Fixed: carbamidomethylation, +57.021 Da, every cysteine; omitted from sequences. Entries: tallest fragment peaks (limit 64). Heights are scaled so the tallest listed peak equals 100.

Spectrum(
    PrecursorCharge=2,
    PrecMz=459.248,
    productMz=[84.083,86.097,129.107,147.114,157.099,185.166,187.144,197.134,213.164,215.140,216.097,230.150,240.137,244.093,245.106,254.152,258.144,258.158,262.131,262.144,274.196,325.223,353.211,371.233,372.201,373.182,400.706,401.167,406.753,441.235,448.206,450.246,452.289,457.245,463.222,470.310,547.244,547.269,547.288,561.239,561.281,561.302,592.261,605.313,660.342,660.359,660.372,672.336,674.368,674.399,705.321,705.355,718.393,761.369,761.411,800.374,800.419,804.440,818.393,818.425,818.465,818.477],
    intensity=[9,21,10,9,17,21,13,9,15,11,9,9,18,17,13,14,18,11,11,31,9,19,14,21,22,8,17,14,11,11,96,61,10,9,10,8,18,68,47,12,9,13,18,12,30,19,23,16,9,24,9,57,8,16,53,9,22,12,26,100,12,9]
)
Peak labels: Imm-L/I (86.097); y1 (147.114); b2 (157.099); int TL-CO (187.144); int TL (215.140); y4-NH3²⁺ (216.097); a3 (230.150); b3-H2O (240.137); b3 (258.144); y2 (262.144); b4-H2O (353.211); b4 (371.233); y7-H2O²⁺ (372.201); y8-H2O²⁺ (400.706); int VGED (401.167); y4 (448.206); p-H2O²⁺ (450.246); b5-H2O (452.289); y5 (547.269); y6 (660.359); y7 (761.411); y8-H2O (800.419); y8 (818.425)
Peptide: VGTLVGEDK
Estimated probability: 0.99
Runners-up: none in contention
Chemical formula: C39H68N10O15; Bond coverage: 7 of 8; Protein: NADH dehydrogenase [ubiquinone] 1 alpha subcomplex subunit 12 (NDUFA12, Q9UI09); Residues: 35-43; Observed mass: 916.481 Da; Residues the ladder does not order: G6-E7

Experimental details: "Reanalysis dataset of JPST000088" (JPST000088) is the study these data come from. This sample is of Homo sapiens origin. The proteins were cleaved with trypsin. Analysis was carried out on TripleTOF 5600.